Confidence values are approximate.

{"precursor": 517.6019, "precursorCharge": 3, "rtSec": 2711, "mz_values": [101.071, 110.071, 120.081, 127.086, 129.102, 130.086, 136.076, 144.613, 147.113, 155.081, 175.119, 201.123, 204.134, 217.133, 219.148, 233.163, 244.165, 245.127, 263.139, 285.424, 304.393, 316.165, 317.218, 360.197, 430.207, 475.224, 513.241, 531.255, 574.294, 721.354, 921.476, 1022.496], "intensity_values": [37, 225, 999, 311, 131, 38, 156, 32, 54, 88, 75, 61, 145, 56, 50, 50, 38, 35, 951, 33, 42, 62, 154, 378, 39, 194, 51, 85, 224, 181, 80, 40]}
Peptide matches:
- PFANTVSLFVDGQR 0.99
Mods: none; Molecular formula: C70H107N19O21; Bonds covered: 10 of 13; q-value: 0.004; Protein match: Uncharacterized protein (PCOR1329_LOCUS1782, A0ABN9PCF7); Position in protein: 550-563; Order not fixed by the main ion series: P1-F2, S7-L8, G12-Q13
Fragment ions:
- y1 +R, 175.119
- y3 +GQ, 360.197
- y4 +D, 475.224
- y5 +V, 574.294
- y6 +F, 721.354
- y8 +SL, 921.476
- b2 +PF, 245.127
- b3 +A, 316.165
- b4 +N, 430.207
- b5 +T, 531.255
- b5-H2O, 513.241
- a2, 217.133
- internal-TV, 201.123
- Imm-Q, 101.071
- Imm-F, 120.081

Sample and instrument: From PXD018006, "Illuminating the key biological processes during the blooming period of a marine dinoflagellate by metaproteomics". Material from Prorocentrum donghaiense was analysed. Sample conditions: material: cells (field phytoplankton); setting: coastal sea, dinoflagellate bloom area; extract: tryptic peptides, high-pH reversed-phase fraction. The proteins underwent trypsin digestion. Instrument: Q Exactive HF (fragmentation by HCD).